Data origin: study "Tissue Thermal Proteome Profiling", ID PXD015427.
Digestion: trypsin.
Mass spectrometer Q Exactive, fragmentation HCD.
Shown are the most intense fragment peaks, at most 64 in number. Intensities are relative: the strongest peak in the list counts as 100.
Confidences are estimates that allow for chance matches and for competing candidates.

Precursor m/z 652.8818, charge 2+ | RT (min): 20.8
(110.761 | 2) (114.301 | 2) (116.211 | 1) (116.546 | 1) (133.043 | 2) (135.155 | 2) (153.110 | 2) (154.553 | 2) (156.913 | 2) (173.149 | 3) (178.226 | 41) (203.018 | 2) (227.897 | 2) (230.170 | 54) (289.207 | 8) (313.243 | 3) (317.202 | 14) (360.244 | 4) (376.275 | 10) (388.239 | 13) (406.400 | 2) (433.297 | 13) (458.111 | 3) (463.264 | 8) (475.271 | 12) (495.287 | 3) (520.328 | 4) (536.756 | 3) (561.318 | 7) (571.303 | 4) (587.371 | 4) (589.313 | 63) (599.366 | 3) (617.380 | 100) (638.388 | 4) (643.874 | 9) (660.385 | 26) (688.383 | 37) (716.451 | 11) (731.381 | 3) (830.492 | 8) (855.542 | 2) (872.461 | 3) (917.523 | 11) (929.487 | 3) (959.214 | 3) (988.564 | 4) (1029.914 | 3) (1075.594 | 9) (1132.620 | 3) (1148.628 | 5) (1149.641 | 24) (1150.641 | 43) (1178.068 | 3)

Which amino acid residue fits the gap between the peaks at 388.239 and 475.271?
gap=87.032; residue=serine (S); residue mass=87.032

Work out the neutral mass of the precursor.
From (m/z − 1.00728) × 2 we get 1303.749 Da.

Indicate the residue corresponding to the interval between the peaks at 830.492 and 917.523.
The two peaks differ by 87.031; this matches serine (S), residue mass 87.032.

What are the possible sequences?
(+229.16)-SASNVPSGK(+229.16) (confident, 99%)

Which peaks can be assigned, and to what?
376.28 (y1), 433.30 (y2), 520.33 (y3), 617.38 (y4), 716.45 (y5), 830.49 (y6), 917.52 (y7), 988.56 (y8), 317.20 (b1), 388.24 (b2), 475.27 (b3), 589.31 (b4), 688.38 (b5), 872.46 (b7), 929.49 (b8), 599.37 (y4-H2O), 571.30 (b4-H2O), 289.21 (a1), 360.24 (a2), 561.32 (a4), 660.39 (a5), 643.87 (prec-H2O++), 230.17 (tag ion)